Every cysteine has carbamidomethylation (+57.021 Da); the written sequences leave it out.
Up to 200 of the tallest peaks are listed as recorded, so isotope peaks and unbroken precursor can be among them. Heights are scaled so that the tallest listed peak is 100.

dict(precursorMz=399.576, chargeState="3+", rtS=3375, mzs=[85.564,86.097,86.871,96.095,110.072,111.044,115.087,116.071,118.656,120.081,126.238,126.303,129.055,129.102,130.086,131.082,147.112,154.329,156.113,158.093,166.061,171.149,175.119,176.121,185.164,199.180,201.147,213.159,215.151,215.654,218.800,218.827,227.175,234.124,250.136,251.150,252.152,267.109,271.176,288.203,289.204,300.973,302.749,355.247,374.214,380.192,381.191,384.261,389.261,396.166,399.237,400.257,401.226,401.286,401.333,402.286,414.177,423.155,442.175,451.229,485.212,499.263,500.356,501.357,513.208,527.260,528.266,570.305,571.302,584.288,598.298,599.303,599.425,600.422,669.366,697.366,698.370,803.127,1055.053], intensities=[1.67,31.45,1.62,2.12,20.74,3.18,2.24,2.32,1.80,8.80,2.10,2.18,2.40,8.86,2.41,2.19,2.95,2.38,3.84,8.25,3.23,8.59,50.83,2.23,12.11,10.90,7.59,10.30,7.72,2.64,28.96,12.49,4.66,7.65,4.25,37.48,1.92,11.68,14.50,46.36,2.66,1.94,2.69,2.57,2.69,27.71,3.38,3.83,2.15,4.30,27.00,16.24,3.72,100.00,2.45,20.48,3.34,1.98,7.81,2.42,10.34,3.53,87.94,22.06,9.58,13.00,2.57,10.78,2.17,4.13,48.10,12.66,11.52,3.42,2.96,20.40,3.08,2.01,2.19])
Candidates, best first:
#1 LHEFAVVLLR: high, 99%
Modified residues: none | Formula: C57H93N15O13 | Theoretical neutral mass: 1195.7077 Da | Matched intensity: 76% | Observed mass: 1195.706 Da | Residues the ladder does not order: L1-H2
Peak annotations: 86.097 (imm. L/I), 110.072 (imm. H), 120.081 (imm. F), 158.093 (y1-NH3), 175.119 (y1), 176.121 (y1 isotope), 185.164 (internal VL-CO), 199.180 (internal LL-CO), 201.147 (y3²⁺), 213.159 (internal VL), 227.175 (internal LL), 251.150 (b2), 252.152 (b2 isotope), 267.109 (internal HE), 271.176 (y2-NH3), 288.203 (y2), 289.204 (y2 isotope), 380.192 (b3), 384.261 (y3-NH3), 396.166 (internal HEF-H2O), 401.286 (y3), 402.286 (y3 isotope), 414.177 (internal HEF), 485.212 (internal HEFA), 499.263 (a4), 500.356 (y4), 501.357 (y4 isotope), 527.260 (b4), 528.266 (b4 isotope), 570.305 (a5), 598.298 (b5), 599.303 (b5 isotope), 599.425 (y5), 600.422 (y5 isotope), 697.366 (b6), 698.370 (b6 isotope)

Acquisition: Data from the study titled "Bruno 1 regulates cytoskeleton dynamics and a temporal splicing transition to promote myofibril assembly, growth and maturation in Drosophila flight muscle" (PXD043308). The material is from Drosophila melanogaster. Sample conditions: material: flight muscle. Proteolytic enzyme: trypsin. Instrument used: Q Exactive HF. Fragmentation used: HCD.